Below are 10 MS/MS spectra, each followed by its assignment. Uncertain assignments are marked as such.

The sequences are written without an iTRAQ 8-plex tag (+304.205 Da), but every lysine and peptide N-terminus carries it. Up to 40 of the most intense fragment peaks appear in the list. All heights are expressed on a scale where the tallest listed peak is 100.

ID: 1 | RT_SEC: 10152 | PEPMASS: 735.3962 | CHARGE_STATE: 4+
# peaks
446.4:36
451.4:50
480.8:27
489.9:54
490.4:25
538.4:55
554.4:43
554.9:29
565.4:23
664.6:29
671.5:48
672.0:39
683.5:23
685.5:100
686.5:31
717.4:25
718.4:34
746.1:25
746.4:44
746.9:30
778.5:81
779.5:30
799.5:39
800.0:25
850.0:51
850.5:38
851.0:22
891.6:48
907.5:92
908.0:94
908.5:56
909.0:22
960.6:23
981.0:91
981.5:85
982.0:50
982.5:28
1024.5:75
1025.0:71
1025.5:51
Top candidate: LFVGGLSFDTNEQALEQVFSK selected as M+1
P(correct): 25%
Close rivals: LFVGGLSFDTN(deam)EQALEQVFSK, 25%; LFVGGLSFDTNEQ(deam)ALEQVFSK, 20%; LFVGGLSFDTNEQALEQ(deam)VFSK, 15%
Fragment assignments, taking the likeliest candidate: y3 685.5, b5 778.5, y2 538.4, y1 451.4, b6 891.6, b10 2+ 671.5, y3 M+1 686.5, b5 M+1 779.5, b3 664.6, b7-H2O 960.6, b2 565.4

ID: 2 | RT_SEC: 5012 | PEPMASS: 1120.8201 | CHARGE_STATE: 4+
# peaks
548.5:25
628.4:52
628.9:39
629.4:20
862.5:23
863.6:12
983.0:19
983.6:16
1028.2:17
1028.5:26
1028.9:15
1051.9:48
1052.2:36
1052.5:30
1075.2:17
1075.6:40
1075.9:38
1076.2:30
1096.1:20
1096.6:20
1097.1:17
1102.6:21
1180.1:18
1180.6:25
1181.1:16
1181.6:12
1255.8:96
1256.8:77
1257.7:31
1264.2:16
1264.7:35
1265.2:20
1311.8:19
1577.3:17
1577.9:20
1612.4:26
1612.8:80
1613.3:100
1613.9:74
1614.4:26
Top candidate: AEPEKSEGAAEEQ(deam)PEPAPAPEQEAAAPGPAAGGEAPK selected as M+1
P(correct): 70%
Close rivals: AEPEKSEGAAEEQPEPAPAPEQ(deam)EAAAPGPAAGGEAPK selected as M+1, 20%
Fragment assignments, taking the likeliest candidate: y11 1255.8, b26 2+ 1612.8, y11 M+1 1256.8, y11 2+ 628.4, b19 2+ 1264.7, b17 2+ 1180.6, y2 548.5, y6 862.5, y21 2+ 1096.1, b25 2+ 1577.3, b13 2+ 983.6, y6 M+1 863.6

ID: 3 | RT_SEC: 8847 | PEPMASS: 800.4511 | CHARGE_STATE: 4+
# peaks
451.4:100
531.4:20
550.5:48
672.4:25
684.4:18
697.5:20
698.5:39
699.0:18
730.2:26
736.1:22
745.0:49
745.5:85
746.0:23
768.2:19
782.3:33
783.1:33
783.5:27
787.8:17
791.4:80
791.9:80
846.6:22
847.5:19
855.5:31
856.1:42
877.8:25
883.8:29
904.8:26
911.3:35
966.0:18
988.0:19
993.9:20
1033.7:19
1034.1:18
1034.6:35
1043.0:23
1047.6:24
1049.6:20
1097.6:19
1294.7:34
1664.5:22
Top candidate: IITITGTQDQIQN(deam)AQYLLQNSVK
P(correct): 30%
Close rivals: IITITGTQDQIQNAQYLLQNSVK selected as M+1, 20%; IITITGTQDQIQ(deam)NAQYLLQNSVK, 15%; IITITGTQDQIQNAQ(deam)YLLQNSVK, 10%
Fragment assignments, taking the likeliest candidate: y1 451.4, y11 2+ 791.9, b11 2+ 745.0, y2 550.5, y12 2+ 856.1, b16 2+ 1047.6, b11-H2O 2+ 736.1, b5 846.6, b2 531.4, y15 2+ 1034.1, y9 2+ 699.0, b15 2+ 966.0

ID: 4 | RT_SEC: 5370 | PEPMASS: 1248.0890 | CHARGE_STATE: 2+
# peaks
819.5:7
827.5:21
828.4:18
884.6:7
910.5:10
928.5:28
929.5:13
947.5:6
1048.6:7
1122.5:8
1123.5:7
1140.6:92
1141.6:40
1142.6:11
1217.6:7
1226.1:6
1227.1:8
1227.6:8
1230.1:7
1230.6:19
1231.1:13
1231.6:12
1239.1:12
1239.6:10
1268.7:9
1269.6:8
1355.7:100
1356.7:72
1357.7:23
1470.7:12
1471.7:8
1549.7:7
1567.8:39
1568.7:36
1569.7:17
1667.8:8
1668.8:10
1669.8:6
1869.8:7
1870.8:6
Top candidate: SSFSNTPN(deam)SGYTQSQFNAPR
P(correct): 90%
Fragment assignments: y12 1355.7, b8 1140.6, y12 M+1 1356.7, b8 M+1 1141.6, y14 1567.8, y14 M+1 1568.7, b6 928.5, b5 827.5, y13 1470.7, precursor-H2O 2+ 1239.1, b6-H2O 910.5, y15 1668.8, y11 1268.7, y13 M+1 1471.7, b9 1227.6, b8-H2O 1122.5, y11 M+1 1269.6, y17 1869.8, y9 1048.6, y7 819.5, y14-H2O 1549.7, y8 947.5, y15 M+1 1669.8, y17 M+1 1870.8

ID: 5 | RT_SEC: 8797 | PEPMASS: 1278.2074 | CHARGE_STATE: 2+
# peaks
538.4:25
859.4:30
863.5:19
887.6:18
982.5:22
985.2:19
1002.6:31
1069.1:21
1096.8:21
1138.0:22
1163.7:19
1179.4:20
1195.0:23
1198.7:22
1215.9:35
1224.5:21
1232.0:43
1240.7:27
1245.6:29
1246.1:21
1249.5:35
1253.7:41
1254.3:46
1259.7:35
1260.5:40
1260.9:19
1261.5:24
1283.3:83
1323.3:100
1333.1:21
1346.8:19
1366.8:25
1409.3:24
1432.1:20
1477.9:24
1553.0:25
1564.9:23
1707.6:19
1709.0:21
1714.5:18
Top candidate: LQVELDSVTGLLNQSDSK selected as M+1
P(correct): 50%
Fragment assignments: b6 1002.6, y12 1553.0, y2 538.4, y10 1366.8, y6 982.5, y17 2+ 1069.1, b10 1346.8, b5 887.6

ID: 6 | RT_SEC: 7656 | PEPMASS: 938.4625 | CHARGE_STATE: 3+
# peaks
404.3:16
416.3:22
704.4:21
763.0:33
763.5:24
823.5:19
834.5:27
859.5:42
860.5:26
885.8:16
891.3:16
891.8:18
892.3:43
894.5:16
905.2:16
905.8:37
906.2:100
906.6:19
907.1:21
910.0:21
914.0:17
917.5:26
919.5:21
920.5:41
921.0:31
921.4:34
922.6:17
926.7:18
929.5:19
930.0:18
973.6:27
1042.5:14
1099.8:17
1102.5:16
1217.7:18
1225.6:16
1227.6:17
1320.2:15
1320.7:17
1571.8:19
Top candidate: VSN(deam)GAGTM(ox)SVSLVADENPFAQGALR selected as M+1
P(correct): 90%
Fragment assignments: y8 859.5, b16 2+ 920.5, b13 2+ 763.0, y9 973.6, y8 M+1 860.5, y4 416.3, b12-H2O 2+ 704.4, y11 1217.7, b22 2+ 1227.6, b19 2+ 1099.8, b1 404.3, b10 1225.6, y10 1102.5

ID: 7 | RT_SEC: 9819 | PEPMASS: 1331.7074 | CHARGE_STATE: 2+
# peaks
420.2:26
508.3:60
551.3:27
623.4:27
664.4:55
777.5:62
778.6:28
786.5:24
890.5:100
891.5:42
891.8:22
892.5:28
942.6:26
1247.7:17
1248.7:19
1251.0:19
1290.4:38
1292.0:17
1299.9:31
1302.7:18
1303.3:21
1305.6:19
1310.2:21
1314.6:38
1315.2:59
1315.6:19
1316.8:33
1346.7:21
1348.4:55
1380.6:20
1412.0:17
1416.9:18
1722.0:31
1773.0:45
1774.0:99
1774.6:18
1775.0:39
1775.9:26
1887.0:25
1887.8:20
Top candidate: DMIILPEMVGSMVGVYN(deam)GK
P(correct): 99%
Fragment assignments: b5 890.5, b4 777.5, y2 508.3, b3 664.4, y14 1773.0, b5 M+1 891.5, y10 1316.8, b4 M+1 778.6, y3 623.4, b2 551.3, b1 420.2, y6 942.6, y4 786.5, b9 1346.7, b8 1247.7

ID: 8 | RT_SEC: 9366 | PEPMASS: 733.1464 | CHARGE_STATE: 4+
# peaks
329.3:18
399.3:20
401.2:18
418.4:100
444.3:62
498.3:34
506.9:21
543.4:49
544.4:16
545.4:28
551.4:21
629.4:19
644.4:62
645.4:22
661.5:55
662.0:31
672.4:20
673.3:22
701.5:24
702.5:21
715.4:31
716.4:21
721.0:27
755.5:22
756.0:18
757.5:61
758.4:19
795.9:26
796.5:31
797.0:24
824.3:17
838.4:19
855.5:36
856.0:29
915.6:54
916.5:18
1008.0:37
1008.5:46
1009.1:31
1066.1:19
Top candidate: IPADVDPLTITSSLSSDGVLTVN(deam)GPR
P(correct): 90%
Fragment assignments: b1 418.4, y6 644.4, y4 444.3, y7 757.5, b6 915.6, y5 543.4, y20 2+ 1008.5, b14-H2O 2+ 855.5, b11 2+ 721.0, y16 2+ 795.9, b4 701.5, y6 M+1 645.4, b7 2+ 506.9, y7 M+1 758.4, y3 329.3, b6 M+1 916.5, y5 M+1 544.4

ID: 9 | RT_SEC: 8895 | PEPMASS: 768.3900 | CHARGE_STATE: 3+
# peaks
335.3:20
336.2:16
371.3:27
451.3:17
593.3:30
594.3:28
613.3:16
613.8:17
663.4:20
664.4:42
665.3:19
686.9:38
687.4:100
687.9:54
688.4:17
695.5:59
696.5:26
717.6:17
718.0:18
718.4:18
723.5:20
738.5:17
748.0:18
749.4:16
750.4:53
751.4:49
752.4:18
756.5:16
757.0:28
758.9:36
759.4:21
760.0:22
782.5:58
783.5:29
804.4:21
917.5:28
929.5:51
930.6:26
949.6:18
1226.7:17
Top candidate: ATEN(deam)DIYNFFSPLNPVR selected as M+1
P(correct): 85%
Fragment assignments: b9 2+ 687.4, y6 695.5, y7 782.5, y8 929.5, y7 M+1 783.5, y3 371.3, y8 M+1 930.6, y6 M+1 696.5, b11 2+ 804.4, b6 949.6, b8 2+ 613.8, b8 1226.7

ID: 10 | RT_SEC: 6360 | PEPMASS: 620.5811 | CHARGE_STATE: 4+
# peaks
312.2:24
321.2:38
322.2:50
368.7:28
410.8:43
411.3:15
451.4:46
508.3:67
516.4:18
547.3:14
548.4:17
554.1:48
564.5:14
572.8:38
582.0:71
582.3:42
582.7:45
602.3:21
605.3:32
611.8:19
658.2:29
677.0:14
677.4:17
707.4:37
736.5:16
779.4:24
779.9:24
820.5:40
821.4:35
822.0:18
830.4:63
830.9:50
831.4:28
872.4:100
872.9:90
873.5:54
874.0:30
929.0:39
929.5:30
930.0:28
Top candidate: SVSELPIM(ox)HQDWLN(deam)GK
P(correct): 90%
Fragment assignments: b12 2+ 872.4, y2 508.3, y11 2+ 830.4, y11 3+ 554.1, y1 451.4, b5 820.5, b13 2+ 929.0, b4 707.4, y3-H2O 605.3, y4 2+ 368.7, b11 2+ 779.4, y3 2+ 312.2, y4 736.5

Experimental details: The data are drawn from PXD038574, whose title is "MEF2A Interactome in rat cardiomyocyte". Origin (species): Rattus norvegicus. Peptides were generated by digestion with trypsin. Acquired on Orbitrap Fusion with CID. Fragment tolerance: 0.5 m/z.